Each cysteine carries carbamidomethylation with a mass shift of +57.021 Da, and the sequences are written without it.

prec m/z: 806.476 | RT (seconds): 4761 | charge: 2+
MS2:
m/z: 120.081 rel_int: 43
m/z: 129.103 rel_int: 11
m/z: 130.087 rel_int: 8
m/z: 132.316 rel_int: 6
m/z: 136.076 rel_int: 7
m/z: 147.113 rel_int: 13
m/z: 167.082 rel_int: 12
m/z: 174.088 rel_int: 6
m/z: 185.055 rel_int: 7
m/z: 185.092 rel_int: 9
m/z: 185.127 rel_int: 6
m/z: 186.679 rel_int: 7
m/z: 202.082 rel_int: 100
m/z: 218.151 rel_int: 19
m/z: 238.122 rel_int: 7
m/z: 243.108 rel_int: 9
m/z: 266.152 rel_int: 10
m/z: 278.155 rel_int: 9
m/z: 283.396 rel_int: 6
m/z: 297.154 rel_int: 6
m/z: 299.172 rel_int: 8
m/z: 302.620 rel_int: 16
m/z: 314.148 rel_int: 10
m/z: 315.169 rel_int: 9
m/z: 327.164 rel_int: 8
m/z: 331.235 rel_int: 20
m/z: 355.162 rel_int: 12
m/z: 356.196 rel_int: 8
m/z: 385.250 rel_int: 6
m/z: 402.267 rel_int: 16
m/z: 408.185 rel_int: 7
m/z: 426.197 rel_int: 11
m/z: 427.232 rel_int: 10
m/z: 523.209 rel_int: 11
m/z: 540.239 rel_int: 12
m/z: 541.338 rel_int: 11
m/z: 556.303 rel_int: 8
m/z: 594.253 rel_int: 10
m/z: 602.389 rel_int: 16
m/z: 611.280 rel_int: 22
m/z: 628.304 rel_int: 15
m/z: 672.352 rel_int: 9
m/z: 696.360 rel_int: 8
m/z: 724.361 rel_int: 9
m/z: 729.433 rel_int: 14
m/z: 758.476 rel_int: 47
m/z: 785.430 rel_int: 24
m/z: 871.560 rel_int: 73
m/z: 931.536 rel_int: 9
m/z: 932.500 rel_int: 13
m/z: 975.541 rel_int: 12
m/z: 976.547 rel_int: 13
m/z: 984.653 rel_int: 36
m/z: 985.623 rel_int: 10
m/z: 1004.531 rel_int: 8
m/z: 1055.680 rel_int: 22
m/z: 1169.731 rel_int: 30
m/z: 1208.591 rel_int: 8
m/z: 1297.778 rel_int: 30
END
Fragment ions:
ion	m/z
b2	202.082
y9	871.560
y8	758.476
y10	984.653
y12	1169.731
y14	1297.778
y11	1055.680
b7-NH3	611.280
y3	331.235
y2	218.151
y6	602.389
y4	402.267
b7	628.304
y1	147.113
b4-NH3	355.162
b6-NH3	540.239
b5-NH3	426.197
y1-H2O	129.103
int. GANA	314.148
b3	315.169
b8-NH3	724.361
int. GAN	243.108
y1-NH3	130.087
int. NAI	299.172
b2-NH3	185.055
y4-NH3	385.250
a2	174.088
b3-H2O	297.154
int. AI	185.127
Proposed sequence: SNLGANAILGVSLAIAK
Confidence: 99%
PTMs: none | Monoisotopic mass: 1610.9356 Da | Explained intensity: 64% | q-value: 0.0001 | Source protein: Enolase (ASPBRDRAFT_129036, A0A1L9UGE4) | Observed mass: 1610.937 Da | Order not shown by the fragments: S1-N2, G4-A5, G10-V11, S12-L13

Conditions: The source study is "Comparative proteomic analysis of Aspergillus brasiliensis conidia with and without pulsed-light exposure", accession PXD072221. organism=Aspergillus brasiliensis CBS 101740. Sample details: strain: CBS 101740; material: conidia; treatment: untreated control; dose: 0 J/cm2. Proteins were subjected to digestion with trypsin. The mass spectrometer used for acquisition was Q Exactive HF.